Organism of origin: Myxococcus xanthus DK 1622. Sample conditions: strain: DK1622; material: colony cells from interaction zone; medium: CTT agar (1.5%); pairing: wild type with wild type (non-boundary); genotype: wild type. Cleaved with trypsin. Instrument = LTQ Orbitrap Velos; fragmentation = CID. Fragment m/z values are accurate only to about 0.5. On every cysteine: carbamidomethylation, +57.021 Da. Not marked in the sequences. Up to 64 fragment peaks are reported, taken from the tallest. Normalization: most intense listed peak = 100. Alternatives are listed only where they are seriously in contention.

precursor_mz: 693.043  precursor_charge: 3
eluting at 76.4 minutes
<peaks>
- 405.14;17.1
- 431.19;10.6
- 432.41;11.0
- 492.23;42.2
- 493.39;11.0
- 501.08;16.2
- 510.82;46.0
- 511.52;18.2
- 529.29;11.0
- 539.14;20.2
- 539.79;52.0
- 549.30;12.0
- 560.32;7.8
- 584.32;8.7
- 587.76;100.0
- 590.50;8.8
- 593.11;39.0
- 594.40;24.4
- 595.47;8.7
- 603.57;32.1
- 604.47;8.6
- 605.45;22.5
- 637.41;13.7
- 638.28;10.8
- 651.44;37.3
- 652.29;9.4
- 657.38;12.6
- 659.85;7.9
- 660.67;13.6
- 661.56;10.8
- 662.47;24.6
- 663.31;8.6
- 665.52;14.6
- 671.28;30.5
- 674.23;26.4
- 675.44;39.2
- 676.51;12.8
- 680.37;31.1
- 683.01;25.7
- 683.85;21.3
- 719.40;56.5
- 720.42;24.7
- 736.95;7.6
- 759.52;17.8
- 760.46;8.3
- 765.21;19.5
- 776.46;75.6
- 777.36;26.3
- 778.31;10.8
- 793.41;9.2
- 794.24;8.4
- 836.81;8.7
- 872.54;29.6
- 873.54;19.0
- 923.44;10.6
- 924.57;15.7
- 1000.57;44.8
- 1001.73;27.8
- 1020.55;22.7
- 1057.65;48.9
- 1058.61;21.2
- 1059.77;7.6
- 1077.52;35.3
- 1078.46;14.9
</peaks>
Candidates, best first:
* LGIQHPIIQGPFGGGLSTER (prob. 99%)
Calculated monoisotopic mass: 2076.1116 Da; Share of listed intensity explained: 58%; Bond coverage: 12 of 19; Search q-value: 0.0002; From protein: Propionate 3-nitronate monooxygenase (MXAN_2267, Q1DA35); Species: Myxococcus xanthus; Precursor neutral mass: 2076.107 Da
Fragment ions:
| m/z | ion |
|---|---|
| 405.14 | y3+ |
| 492.23 | y4+ |
| 605.45 | y5+ |
| 662.47 | y6+ |
| 719.40 | y7+ |
| 776.46 | y8+ |
| 923.44 | y9+ |
| 1020.55 | y10+ |
| 510.82 | y10++ |
| 1077.52 | y11+ |
| 603.57 | y12++ |
| 659.85 | y13++ |
| 765.21 | y15++ |
| 549.30 | b5+ |
| 759.52 | b7+ |
| 872.54 | b8+ |
| 1000.57 | b9+ |
| 501.08 | b9++ |
| 1057.65 | b10+ |
| 529.29 | b10++ |
| 651.44 | b12++ |
| 680.37 | b13++ |
| 736.95 | b15++ |
| 793.41 | b16++ |
| 493.39 | y4+ iso1 |
| 663.31 | y6+ iso1 |
| 720.42 | y7+ iso1 |
| 760.46 | b7+ iso1 |
| 777.36 | y8+ iso1 |
| 873.54 | b8+ iso1 |
| 1001.73 | b9+ iso1 |
| 1058.61 | b10+ iso1 |
| 1078.46 | y11+ iso1 |